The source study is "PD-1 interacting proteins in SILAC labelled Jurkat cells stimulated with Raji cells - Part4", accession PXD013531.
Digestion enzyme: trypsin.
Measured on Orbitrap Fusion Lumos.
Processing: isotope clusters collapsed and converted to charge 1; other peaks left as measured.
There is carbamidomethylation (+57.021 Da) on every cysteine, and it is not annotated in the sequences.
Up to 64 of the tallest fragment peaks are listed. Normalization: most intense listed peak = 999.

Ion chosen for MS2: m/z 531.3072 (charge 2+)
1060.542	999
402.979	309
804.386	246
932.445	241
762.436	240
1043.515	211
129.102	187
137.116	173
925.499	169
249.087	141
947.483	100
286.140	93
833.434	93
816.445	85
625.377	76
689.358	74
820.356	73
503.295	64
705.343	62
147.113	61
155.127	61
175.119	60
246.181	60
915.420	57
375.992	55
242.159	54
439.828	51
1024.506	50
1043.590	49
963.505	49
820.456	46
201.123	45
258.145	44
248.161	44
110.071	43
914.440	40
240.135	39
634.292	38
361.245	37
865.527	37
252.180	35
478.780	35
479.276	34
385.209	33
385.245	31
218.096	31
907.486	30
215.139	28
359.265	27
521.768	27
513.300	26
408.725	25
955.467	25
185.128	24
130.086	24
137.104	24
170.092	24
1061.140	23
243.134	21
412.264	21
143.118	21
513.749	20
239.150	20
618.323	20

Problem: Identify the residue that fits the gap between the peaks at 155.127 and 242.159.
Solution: The two peaks differ by 87.032; this matches serine (S), residue mass 87.032.

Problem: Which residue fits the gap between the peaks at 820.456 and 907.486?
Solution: The interval measures 87.030 and matches serine (S), residue mass 87.032.

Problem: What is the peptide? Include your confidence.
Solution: K[+8.0142]YHNVGLSK[+8.0142], 0.99

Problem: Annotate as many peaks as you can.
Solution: 110.071: immonium H | 137.116: y1-H2O | 155.127: y1 | 242.159: y2 | 412.264: y4 | 625.377: y6 | 689.358: b6-H2O | 762.436: y7 | 820.456: b7 | 907.486: b8 | 925.499: y8

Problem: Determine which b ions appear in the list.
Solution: b7 and b8.

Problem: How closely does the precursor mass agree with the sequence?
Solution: Calculation gives m/z 531.3073, hence an error of -0.2 ppm.